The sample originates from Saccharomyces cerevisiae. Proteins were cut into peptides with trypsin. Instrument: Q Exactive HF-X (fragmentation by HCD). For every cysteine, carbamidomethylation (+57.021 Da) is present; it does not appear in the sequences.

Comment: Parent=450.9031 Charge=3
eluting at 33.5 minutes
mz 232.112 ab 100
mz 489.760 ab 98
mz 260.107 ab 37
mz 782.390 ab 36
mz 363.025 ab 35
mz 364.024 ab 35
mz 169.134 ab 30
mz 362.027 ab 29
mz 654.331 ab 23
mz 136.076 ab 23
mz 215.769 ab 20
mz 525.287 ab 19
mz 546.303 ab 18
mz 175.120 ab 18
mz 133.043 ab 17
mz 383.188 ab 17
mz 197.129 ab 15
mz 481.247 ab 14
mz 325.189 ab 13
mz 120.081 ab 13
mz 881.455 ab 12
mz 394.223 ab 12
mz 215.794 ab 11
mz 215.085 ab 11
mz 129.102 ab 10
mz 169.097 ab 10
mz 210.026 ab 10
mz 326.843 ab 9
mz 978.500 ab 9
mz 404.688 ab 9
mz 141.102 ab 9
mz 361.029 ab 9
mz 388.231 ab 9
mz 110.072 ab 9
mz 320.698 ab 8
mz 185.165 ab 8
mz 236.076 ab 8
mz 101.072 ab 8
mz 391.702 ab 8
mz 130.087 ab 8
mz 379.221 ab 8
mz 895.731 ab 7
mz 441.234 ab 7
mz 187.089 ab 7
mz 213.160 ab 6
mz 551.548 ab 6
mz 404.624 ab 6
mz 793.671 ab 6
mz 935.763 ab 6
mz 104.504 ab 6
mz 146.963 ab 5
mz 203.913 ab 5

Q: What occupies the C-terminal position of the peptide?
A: Residue: arginine (R).

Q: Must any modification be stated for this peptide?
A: None.

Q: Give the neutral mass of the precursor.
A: Mass (neutral) 1349.687 Da, computed as (m/z − 1.00728) × 3.

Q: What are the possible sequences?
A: CVIPVQEHVNR
Probability: 99%

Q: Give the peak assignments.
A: 232.112 a2, 489.760 y8^2, 260.107 b2, 782.390 y6, 169.134 int. PV-CO, 654.331 y5, 525.287 y4, 546.303 y9^2, 175.120 y1, 133.043 a1, 383.188 y6-NH3^2, 197.129 int. PV, 481.247 y8-NH3^2, 325.189 int. PVQ, 881.455 y7, 326.843 y8^3, 978.500 y8, 388.231 y3, 110.072 H immonium, 185.165 int. VI-CO, 101.072 Q immonium, 391.702 y6^2, 441.234 y7^2, 213.160 int. VI